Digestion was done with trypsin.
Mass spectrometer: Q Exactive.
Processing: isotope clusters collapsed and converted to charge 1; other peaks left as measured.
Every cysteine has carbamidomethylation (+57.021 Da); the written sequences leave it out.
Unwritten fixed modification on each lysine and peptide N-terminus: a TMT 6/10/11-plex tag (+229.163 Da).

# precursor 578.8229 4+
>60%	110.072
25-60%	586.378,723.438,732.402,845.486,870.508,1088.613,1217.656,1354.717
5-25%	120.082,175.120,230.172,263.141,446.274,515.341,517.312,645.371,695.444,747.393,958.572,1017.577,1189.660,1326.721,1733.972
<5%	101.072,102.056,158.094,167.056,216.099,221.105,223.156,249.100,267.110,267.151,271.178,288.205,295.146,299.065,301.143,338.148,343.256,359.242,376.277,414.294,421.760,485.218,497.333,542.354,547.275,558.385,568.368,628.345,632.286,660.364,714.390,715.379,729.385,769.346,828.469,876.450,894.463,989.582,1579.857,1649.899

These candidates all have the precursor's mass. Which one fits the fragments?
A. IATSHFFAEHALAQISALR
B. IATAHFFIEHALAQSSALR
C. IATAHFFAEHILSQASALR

Choice C (IATAHFFAEHILSQASALR). In terms of matched b and y ions, the counts are 7 for A, 14 for B and 19 for C.

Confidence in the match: near certain
Peak identities: 101.072 [Imm-Q]; 102.056 [Imm-E]; 110.072 [Imm-H]; 120.082 [Imm-F]; 158.094 [y1-NH3]; 175.120 [y1]; 216.099 [internal-SQ]; 230.172 [intact tag]; 249.100 [internal-EH-H2O]; 267.110 [internal-EH]; 267.151 [internal-FF-CO]; 271.178 [y2-NH3]; 288.205 [y2]; 295.146 [internal-FF]; 338.148 [internal-AEH]; 343.256 [b1]; 359.242 [y3]; 414.294 [b2]; 446.274 [y4]; 485.218 [internal-FAEH]; 497.333 [b3-H2O]; 515.341 [b3]; 517.312 [y5]; 558.385 [a4]; 568.368 [b4-H2O]; 586.378 [b4]; 628.345 [y6-NH3]; 645.371 [y6]; 695.444 [a5]; 714.390 [y7-H2O]; 715.379 [y7-NH3]; 723.438 [b5]; 732.402 [y7]; 828.469 [y8-NH3]; 845.486 [y8]; 870.508 [b6]; 958.572 [y9]; 989.582 [a7]; 1017.577 [b7]; 1088.613 [b8]; 1189.660 [a9]; 1217.656 [b9]; 1326.721 [a10]; 1354.717 [b10]; 1649.899 [b13-H2O]